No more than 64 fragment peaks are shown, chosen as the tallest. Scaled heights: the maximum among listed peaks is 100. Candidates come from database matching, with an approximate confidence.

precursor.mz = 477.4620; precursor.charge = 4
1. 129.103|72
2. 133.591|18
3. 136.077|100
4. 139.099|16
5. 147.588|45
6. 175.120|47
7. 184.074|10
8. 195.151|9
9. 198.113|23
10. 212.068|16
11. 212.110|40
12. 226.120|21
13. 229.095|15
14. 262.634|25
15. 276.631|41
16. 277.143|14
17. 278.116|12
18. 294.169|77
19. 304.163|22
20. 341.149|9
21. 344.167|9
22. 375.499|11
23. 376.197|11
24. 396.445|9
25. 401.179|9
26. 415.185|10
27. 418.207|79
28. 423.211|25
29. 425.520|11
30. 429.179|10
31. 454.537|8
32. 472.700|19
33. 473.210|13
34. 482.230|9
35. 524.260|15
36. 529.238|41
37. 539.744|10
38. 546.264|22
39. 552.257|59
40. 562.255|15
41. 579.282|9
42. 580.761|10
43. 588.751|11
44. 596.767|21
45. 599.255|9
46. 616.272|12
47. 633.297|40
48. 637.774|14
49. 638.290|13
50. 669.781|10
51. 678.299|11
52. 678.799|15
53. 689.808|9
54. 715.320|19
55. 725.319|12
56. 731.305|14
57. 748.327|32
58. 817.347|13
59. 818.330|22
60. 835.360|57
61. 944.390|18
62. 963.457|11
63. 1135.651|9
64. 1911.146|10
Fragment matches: 136.08: Y immonium | 418.21: y3 | 294.17: b2 | 552.26: b4 | 835.36: y7 | 175.12: y1 | 147.59: b2^2 | 276.63: b4^2 | 529.24: y4-17 | 633.30: y5 | 212.11: b3^2 | 748.33: y6 | 423.21: b3 | 546.26: y4 | 818.33: y7-17 | 304.16: y2 | 596.77: y10^2 | 715.32: b5 | 472.70: b7^2 | 944.39: b7 | 524.26: a4 | 678.80: y11^2 13C | 277.14: b2-17 | 637.77: b10^2 | 731.31: y6-17 | 817.35: y7-18 | 473.21: precursor-17^4 | 278.12: YN internal | 616.27: y5-17 | 678.30: y11^2 | 963.46: y8 | 425.52: b10^3 | 669.78: y11-17^2 | 539.74: y9^2 | 415.19: b6^2 | 482.23: y8^2 | 401.18: y3-17 | 454.54: b11^3
First choice: RHEEYNDKSDSQNER
Match probability: 99%
Mods: none
Formula: C75H115N27O32
Calculated monoisotopic mass: 1905.8201 Da
Precursor error: -0.7 ppm
Intensity explained: 73%
Bonds covered: 13 of 14
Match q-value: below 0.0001
Protein's organism: Trichoplusia ni
Measured neutral mass: 1905.819 Da
Residues whose order the peaks leave open: R1-H2

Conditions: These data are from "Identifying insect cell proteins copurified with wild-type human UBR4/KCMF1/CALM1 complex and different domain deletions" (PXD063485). Sample: Trichoplusia ni. Cleaved with trypsin. The fragmentation method was HCD, and the measurements were made on Orbitrap Exploris 480.